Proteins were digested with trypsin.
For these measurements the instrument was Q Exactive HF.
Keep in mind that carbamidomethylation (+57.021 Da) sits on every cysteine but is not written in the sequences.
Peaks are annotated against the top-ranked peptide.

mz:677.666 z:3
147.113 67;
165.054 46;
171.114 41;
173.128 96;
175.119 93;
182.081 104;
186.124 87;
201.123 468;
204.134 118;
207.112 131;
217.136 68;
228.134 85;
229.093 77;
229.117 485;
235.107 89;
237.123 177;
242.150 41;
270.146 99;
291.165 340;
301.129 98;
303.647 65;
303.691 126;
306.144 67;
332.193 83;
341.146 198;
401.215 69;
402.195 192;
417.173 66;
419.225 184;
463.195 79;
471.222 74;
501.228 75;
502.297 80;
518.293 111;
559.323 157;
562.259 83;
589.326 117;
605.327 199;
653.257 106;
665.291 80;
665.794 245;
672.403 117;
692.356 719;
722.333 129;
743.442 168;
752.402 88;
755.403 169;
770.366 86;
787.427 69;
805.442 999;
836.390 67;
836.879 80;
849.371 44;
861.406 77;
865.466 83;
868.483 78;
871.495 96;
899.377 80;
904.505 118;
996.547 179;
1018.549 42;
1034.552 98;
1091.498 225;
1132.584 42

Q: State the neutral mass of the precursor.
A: By the relation M = (m/z − 1.00728) × 3, M is 2029.976 Da.

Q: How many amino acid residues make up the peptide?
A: It contains 19 residues.

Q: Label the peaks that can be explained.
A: 147.113 [y1], 204.134 [y2], 291.165 [y3], 419.225 [y4], 518.293 [y5], 605.327 [y6], 692.356 [y7], 805.442 [y8], 904.505 [y9], 1018.549 [y10], 1132.584 [y11], 229.117 [b2], 665.291 [b6], 186.124 [y2-H2O], 401.215 [y4-H2O], 402.195 [y4-NH3], 787.427 [y8-H2O], 201.123 [a2], 207.112 [internal FS-CO], 228.134 [internal VQ], 229.093 [internal NN], 235.107 [internal FS], 306.144 [internal FSA], 463.195 [internal SFNN]

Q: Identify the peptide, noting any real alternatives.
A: VEFSAMSFNNVLSSVQSGK (99%)

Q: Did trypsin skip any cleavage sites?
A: Missed cleavages: none.

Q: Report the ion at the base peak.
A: The ion y8 gives the peak at m/z 805.442; it corresponds to the last 8 residues (LSSVQSGK), charge 1+.

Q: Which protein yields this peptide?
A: Transporter substrate-binding domain-containing protein (IGS65_004050, A0AAX1K4K2), residues 83 to 101.

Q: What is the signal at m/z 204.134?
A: Ion: y2. m/z: 204.134. Corresponds to the last 2 residues (GK), charge 1+.